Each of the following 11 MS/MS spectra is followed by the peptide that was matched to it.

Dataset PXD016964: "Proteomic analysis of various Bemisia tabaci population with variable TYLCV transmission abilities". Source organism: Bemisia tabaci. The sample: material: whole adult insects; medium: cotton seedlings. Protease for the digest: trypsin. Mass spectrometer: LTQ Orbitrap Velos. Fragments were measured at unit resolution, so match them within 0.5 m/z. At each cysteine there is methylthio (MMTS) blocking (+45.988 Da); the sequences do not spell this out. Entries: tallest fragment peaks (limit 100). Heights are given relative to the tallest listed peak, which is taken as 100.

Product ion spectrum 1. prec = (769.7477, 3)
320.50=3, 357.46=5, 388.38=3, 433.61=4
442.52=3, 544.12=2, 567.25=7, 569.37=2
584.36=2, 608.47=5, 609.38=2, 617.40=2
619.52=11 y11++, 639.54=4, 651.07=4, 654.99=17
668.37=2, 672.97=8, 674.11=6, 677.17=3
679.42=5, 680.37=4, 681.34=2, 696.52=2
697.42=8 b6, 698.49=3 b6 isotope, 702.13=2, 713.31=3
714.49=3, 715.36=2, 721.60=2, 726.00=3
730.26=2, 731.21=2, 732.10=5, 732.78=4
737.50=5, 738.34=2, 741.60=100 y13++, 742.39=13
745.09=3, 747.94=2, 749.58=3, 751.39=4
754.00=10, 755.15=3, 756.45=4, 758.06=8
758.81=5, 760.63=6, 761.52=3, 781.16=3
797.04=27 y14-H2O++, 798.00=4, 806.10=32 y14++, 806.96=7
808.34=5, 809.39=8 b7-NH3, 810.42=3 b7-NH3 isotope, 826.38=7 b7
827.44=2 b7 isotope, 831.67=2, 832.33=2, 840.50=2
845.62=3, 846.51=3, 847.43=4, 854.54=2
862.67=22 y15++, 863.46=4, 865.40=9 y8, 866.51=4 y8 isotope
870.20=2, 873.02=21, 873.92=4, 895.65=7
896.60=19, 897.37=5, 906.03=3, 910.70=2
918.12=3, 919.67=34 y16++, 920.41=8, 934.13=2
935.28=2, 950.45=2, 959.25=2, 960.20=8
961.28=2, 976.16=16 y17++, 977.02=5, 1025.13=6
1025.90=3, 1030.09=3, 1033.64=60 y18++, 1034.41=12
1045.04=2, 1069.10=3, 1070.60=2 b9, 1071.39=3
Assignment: LQDLNLEPFPFQPEPAKPAR, strong

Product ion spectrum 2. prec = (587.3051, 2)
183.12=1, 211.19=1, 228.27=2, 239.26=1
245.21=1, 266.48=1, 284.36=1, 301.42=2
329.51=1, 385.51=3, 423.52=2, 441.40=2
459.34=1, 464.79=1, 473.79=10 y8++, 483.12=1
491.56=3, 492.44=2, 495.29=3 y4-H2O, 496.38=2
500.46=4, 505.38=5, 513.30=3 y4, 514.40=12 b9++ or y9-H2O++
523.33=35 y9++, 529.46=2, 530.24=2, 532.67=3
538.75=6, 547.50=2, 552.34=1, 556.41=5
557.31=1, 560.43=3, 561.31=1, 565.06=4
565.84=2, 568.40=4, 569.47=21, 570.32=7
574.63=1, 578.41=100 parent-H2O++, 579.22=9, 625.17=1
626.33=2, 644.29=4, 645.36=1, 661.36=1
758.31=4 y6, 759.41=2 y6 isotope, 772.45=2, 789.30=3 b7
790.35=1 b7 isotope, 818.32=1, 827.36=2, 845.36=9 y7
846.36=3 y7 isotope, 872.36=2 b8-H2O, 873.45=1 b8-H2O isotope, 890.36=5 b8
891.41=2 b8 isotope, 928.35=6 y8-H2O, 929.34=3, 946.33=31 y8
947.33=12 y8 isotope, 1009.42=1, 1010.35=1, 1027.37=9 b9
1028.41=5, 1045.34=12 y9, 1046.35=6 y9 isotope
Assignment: KVTSNMQTHK, very strong

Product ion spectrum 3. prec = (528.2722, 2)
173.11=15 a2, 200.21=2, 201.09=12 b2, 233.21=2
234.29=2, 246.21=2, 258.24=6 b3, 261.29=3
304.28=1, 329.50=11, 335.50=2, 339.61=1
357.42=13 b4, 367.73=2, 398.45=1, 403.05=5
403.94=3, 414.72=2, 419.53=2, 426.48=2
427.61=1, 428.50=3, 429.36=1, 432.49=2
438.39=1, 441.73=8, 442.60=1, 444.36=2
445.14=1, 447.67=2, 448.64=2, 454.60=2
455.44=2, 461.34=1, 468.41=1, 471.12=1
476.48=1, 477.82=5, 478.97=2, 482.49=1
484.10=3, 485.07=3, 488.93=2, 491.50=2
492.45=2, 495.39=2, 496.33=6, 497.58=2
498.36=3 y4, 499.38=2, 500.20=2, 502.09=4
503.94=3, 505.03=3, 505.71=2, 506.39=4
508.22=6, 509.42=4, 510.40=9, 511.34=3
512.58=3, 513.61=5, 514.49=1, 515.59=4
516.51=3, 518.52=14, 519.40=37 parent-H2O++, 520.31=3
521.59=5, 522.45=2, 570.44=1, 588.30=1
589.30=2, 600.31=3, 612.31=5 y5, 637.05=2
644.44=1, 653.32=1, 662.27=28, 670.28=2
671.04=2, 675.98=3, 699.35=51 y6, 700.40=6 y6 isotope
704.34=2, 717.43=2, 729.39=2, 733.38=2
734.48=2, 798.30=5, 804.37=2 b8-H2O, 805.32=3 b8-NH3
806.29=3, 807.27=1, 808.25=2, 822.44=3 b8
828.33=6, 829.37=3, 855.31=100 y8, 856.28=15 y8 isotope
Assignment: SIGVSNYTSK, very strong

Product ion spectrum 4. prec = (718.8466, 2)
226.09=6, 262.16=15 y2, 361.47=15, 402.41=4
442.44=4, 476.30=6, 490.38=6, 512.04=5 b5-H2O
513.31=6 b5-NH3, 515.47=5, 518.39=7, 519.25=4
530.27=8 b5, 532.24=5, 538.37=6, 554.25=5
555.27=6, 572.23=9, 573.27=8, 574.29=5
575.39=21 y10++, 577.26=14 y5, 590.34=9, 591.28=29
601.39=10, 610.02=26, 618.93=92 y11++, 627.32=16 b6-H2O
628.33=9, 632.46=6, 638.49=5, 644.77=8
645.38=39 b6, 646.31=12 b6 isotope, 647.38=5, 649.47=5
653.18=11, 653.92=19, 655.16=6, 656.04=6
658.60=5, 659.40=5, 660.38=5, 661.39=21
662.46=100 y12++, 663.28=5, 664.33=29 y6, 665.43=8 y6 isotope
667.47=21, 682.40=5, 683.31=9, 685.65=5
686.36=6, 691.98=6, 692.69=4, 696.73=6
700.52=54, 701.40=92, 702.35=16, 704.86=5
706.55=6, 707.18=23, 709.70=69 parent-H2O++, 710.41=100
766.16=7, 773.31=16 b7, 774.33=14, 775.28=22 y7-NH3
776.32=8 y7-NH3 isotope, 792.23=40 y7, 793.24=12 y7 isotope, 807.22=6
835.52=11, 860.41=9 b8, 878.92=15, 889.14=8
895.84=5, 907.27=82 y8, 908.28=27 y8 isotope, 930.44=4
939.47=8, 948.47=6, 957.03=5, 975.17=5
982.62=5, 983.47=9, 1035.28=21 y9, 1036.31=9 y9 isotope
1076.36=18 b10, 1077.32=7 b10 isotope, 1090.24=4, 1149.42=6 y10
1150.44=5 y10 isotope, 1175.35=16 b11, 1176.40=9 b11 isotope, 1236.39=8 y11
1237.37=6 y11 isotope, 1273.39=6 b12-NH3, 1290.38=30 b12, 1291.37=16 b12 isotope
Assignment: ISSNKDQSSEVDK, very strong

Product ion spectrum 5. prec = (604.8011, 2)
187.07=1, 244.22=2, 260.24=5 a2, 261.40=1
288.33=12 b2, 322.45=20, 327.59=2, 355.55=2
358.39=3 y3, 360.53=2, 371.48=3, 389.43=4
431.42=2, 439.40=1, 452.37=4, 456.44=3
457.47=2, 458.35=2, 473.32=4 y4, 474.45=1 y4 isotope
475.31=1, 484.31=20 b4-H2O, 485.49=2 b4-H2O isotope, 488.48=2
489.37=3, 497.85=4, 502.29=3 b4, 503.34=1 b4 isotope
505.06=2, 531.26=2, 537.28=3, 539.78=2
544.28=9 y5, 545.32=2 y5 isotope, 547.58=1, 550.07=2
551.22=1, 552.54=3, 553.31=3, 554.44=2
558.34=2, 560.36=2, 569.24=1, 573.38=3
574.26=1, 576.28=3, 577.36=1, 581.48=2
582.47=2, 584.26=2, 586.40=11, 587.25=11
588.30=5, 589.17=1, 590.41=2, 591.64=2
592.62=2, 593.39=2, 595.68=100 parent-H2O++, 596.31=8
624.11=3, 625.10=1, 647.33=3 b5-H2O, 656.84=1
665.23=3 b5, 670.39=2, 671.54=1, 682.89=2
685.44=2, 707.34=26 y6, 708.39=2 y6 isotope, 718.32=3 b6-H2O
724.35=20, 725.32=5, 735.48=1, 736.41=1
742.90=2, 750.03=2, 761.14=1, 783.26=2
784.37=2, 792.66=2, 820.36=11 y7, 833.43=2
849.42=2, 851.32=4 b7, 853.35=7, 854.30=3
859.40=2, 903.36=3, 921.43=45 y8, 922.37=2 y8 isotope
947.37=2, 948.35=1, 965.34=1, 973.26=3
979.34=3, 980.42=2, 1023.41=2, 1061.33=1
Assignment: TWTIYADNPK, very strong

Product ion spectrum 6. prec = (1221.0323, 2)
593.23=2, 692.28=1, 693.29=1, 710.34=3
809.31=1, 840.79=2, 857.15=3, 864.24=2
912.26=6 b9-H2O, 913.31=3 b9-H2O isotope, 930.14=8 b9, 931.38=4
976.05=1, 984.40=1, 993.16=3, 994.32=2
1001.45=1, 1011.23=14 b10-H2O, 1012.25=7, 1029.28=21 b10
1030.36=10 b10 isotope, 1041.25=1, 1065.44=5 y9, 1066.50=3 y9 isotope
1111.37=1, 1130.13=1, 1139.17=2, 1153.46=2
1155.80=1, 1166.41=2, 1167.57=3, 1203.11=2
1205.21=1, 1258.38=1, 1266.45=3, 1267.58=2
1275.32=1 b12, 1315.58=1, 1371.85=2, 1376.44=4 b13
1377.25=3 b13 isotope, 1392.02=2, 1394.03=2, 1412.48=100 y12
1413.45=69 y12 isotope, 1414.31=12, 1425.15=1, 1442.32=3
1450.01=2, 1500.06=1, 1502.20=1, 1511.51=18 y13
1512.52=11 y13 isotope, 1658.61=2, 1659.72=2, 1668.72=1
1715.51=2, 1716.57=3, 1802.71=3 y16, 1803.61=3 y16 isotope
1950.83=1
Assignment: CAVGDFSGFVPCTPFGCLELIK, strong

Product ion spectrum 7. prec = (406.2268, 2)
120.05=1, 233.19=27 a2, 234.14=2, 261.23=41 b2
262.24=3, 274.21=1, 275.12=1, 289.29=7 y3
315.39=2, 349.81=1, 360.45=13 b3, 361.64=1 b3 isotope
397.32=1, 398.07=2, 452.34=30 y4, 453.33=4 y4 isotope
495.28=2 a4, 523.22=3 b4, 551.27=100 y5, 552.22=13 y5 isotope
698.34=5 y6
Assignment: IFVYGGR, very strong

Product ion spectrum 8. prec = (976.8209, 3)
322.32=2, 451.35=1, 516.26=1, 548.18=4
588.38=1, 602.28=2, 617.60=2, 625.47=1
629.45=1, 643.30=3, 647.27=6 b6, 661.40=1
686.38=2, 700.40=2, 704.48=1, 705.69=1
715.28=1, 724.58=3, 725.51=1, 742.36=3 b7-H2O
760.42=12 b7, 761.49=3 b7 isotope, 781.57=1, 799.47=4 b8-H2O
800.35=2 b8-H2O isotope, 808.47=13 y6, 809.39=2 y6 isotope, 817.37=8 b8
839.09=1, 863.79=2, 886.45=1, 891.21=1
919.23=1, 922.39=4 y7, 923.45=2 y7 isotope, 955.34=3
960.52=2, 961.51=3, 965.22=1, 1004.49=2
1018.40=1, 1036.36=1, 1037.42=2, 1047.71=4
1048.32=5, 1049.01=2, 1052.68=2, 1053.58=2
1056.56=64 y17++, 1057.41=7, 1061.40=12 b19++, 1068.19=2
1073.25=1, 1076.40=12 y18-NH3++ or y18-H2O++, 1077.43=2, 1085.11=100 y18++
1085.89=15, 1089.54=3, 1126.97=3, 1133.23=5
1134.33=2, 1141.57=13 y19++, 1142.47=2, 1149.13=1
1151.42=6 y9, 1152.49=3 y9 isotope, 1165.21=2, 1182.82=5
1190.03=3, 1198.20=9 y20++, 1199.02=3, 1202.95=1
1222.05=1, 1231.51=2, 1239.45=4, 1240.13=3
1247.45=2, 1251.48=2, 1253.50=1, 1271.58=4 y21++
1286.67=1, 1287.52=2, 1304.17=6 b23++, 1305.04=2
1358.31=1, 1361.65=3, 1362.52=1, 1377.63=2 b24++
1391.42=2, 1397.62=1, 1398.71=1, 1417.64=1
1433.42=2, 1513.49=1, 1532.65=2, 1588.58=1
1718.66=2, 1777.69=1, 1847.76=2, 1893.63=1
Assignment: IVSSFLIGPPELYDFVDNNPFLEM[Oxidation]R, very strong

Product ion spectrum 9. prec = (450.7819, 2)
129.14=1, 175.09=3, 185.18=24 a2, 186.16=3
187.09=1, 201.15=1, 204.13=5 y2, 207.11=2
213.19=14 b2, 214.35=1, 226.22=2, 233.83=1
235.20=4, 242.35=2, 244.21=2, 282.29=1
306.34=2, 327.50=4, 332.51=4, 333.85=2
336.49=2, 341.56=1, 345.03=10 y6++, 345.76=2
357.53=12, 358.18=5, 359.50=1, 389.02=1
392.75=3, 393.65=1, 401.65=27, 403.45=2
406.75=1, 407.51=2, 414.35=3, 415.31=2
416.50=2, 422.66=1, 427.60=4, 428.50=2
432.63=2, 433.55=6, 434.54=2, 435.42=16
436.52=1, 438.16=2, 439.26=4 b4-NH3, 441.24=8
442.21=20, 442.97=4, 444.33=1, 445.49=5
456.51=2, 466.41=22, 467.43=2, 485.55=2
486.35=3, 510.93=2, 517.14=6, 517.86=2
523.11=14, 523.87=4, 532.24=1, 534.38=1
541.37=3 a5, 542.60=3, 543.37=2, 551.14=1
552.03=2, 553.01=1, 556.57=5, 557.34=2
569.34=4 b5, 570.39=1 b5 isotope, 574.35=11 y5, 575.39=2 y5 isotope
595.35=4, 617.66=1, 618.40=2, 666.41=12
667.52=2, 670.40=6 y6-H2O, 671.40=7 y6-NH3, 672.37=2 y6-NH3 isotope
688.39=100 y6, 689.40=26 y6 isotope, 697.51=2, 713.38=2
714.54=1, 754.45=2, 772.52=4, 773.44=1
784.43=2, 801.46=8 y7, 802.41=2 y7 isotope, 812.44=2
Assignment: VLNELKGK, strong

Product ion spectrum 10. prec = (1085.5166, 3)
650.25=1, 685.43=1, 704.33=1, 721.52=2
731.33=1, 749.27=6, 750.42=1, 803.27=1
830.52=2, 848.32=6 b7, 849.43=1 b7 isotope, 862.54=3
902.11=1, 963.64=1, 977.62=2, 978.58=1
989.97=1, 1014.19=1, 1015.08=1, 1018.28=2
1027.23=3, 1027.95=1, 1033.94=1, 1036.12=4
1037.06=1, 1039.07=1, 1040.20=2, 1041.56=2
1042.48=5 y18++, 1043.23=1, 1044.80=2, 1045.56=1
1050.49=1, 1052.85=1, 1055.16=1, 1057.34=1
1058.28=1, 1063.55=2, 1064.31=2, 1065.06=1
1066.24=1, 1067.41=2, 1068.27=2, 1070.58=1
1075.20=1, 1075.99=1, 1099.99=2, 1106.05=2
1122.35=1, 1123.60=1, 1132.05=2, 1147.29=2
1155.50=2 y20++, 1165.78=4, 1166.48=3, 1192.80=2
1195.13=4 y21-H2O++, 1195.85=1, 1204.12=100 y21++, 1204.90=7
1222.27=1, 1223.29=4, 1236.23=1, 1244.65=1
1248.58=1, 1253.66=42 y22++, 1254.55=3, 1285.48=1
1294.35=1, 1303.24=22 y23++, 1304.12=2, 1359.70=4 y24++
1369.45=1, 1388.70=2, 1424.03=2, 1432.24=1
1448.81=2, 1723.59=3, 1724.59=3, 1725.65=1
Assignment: YDEELVVPIIENTPFEEDLKDSMAQAMK, strong

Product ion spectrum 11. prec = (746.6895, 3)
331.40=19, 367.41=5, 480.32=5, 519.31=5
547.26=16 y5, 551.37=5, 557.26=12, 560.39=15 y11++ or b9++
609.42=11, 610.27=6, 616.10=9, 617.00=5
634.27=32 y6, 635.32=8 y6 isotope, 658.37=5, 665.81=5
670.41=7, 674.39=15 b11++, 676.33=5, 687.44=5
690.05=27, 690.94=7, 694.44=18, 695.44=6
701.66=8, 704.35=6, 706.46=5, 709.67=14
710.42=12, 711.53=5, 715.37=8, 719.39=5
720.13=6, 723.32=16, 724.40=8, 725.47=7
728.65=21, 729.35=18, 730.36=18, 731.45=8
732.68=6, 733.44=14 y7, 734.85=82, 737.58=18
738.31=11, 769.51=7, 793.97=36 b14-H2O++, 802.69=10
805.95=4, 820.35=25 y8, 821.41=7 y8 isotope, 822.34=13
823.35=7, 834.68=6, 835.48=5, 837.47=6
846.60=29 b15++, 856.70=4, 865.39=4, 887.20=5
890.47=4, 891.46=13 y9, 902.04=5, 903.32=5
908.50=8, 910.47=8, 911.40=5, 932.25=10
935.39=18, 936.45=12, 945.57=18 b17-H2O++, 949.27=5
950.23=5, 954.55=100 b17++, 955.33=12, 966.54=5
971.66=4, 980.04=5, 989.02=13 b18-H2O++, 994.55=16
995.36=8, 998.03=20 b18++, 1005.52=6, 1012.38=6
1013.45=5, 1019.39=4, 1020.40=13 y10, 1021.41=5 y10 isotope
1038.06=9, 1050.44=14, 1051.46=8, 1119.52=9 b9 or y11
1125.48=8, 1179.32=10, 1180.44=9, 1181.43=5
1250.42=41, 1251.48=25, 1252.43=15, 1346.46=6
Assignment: EHYDAVYQLVEASVSESSPK, very strong